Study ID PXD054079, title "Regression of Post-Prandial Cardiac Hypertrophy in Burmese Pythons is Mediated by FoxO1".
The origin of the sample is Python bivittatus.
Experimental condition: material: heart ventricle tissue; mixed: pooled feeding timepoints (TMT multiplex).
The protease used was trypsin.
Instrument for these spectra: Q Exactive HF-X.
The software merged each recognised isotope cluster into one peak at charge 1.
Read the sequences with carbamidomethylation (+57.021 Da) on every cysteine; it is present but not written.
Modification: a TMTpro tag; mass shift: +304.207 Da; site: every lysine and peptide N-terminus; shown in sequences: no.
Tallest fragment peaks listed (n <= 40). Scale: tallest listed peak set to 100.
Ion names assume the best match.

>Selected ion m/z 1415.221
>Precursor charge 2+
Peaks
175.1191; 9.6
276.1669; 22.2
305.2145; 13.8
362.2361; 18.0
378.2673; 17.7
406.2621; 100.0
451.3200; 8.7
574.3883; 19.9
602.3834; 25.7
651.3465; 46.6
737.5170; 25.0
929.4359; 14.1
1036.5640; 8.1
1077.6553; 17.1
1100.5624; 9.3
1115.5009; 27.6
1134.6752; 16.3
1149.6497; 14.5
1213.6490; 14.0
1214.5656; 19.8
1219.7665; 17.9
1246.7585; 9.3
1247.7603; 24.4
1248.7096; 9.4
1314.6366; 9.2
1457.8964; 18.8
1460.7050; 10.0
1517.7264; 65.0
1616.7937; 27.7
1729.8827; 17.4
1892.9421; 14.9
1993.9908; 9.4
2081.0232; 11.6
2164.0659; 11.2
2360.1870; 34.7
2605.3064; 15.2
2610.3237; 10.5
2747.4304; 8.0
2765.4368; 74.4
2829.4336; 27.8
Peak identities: [(175.1191, "y1"), (276.1669, "y2"), (305.2145, "intact tag"), (378.2673, "a1"), (406.2621, "b1"), (574.3883, "a3"), (602.3834, "b3"), (651.3465, "y5"), (929.4359, "y7"), (1036.5640, "b7-64"), (1100.5624, "b7"), (1115.5009, "y9"), (1149.6497, "b8-64"), (1213.6490, "b8"), (1214.5656, "y10"), (1248.7096, "b9-64"), (1460.7050, "y12"), (1517.7264, "y13"), (1616.7937, "y14"), (1729.8827, "y15"), (1892.9421, "y16"), (1993.9908, "y17"), (2081.0232, "y18"), (2164.0659, "y19-64"), (2360.1870, "y21-64"), (2829.4336, "precursor")]
Possible identities:
* TPVM(ox)STYLVGFVVGEYDFVETR (0.99)
Chemical formula: C124[13C]7H198N26[15N]2O39S | Calculated mass: 2828.4267 Da | Bonds covered: 15 of 21 | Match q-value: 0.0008 | From protein: Aminopeptidase (NPEPPS, A0A9F2KV83) | Species: Python bivittatus | Precursor neutral mass: 2828.427 Da | Order not shown by the fragments: P2-V3, F11-V12, G14-E15, Y16-D17, F18-E20